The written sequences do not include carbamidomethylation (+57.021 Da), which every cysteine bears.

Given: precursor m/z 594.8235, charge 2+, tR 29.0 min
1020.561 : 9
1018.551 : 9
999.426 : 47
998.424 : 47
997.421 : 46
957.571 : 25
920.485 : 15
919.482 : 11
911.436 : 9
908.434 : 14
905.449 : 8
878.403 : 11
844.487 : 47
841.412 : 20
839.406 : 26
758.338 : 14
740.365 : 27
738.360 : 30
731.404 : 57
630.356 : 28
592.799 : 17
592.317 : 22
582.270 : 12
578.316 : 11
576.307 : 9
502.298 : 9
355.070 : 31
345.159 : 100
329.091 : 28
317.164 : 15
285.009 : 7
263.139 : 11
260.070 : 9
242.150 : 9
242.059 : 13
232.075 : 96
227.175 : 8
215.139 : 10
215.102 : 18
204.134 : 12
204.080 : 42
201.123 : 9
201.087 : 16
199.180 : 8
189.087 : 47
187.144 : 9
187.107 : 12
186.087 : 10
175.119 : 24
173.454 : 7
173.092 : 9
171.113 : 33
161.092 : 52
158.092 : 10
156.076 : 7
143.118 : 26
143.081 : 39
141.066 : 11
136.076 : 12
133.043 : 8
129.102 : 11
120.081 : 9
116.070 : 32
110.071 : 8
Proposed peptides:
#1 CAIITGAGAGIGK (almost certain)
PTMs: only the fixed ones
Calculated monoisotopic mass: 1187.6332 Da
Precursor error: -0.7 ppm
Intensity explained: 34%
Bond coverage: 6 of 12
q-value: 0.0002
Protein match: 7alpha-hydroxysteroid dehydrogenase (hdhA, P0AET9)
Position in protein: 13-25
Order not fixed by the main ion series: C1-A2, G6-A7, G8-I11, G12-K13
Labelled peaks:
129.102 y1-18
133.043 a1
186.087 internal GAG
187.107 y2-17
204.080 a2
204.134 y2
232.075 b2
242.150 internal AGI
317.164 a3
345.159 b3
502.298 y6
630.356 y8
731.404 y9
844.487 y10
957.571 y11

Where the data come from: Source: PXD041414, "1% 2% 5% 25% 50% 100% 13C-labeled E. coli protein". The sample analysed here came from Escherichia coli. Experimental condition: material: cells; medium: M9 minimal medium with glucose; extract: TCA-acetone protein extract, FASP tryptic digest; treatment: 13C-glucose labelling; dose: 5% 13C atom abundance. Peptides were generated by digestion with trypsin. For these measurements the instrument was Orbitrap Fusion and fragmentation was done by HCD.